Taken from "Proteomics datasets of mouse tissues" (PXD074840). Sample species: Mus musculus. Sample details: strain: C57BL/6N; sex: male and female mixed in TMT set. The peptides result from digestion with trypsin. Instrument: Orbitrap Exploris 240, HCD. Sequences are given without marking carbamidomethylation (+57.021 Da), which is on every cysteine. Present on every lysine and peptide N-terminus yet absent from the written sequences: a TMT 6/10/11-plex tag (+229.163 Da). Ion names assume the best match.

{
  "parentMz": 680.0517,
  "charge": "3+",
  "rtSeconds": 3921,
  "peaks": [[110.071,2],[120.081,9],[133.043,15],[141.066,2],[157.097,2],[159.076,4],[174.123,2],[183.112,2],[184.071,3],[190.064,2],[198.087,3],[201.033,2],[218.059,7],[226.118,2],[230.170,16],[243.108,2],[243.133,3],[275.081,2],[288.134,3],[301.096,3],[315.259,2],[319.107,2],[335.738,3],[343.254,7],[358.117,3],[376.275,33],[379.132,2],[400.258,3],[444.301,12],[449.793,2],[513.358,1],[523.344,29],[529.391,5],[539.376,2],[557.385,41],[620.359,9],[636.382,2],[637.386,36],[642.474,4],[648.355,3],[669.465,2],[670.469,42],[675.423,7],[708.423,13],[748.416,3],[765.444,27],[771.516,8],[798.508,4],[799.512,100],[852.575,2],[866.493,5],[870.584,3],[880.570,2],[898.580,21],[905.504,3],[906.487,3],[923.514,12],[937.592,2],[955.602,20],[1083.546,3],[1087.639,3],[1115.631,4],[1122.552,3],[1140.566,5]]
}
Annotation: 120.081 immonium F | 133.043 immonium C(cam) | 141.066 int. GT-H2O | 157.097 int. VG | 159.076 int. GT | 190.064 int. GC-CO | 218.059 int. GC | 230.170 tag ion | 243.108 int. GAN | 243.133 int. LE | 275.081 int. GCG | 301.096 int. CGT-H2O | 315.259 a1 | 319.107 int. CGT | 343.254 b1 | 376.275 y1 | 444.301 b2 | 523.344 y2 | 529.391 a3 | 539.376 b3-H2O | 557.385 b3 | 620.359 y3-NH3 | 637.386 y3 | 642.474 a4 | 670.469 b4 | 708.423 y4 | 748.416 y5-NH3 | 765.444 y5 | 771.516 a5 | 799.512 b5 | 866.493 y6 | 870.584 a6 | 880.570 b6-H2O | 898.580 b6 | 905.504 y7-H2O | 906.487 y7-NH3 | 923.514 y7 | 937.592 b7-H2O | 955.602 b7 | 1083.546 y8 | 1087.639 a8 | 1115.631 b8 | 1122.552 y9-H2O | 1140.566 y9
ID: LTLLEVGCGTGANFK
Match probability: 99%
Mass error: -0.1 ppm | Intensity explained: 91% | Neutral mass: 2037.133 Da | Residues whose order the peaks leave open: none